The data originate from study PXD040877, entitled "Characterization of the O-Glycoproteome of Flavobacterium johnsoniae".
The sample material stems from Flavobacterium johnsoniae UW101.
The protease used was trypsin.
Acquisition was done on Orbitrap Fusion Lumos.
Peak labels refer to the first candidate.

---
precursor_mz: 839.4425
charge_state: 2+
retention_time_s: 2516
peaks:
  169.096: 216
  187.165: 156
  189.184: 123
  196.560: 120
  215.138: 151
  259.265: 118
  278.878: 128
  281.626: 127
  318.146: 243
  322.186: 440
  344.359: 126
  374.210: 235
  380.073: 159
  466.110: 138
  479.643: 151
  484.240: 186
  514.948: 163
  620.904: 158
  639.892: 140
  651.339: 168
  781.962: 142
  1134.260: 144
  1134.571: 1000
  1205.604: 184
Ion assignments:
322.186 → y2
651.339 → y5
1134.571 → y10
1205.604 → y11
374.210 → b3
169.096 → int AP
215.138 → int IT
318.146 → int M[Oxidation]VA
484.240 → int PASLD
Assignment: LIM[Oxidation]VAPASLDITDFR - 90%
Modifications: oxidation on M3
Error: -6.1 ppm
Neutral mass: 1676.870 Da
Residues whose order the peaks leave open: L1-M3, P6-D10, I11-D13, F14-R15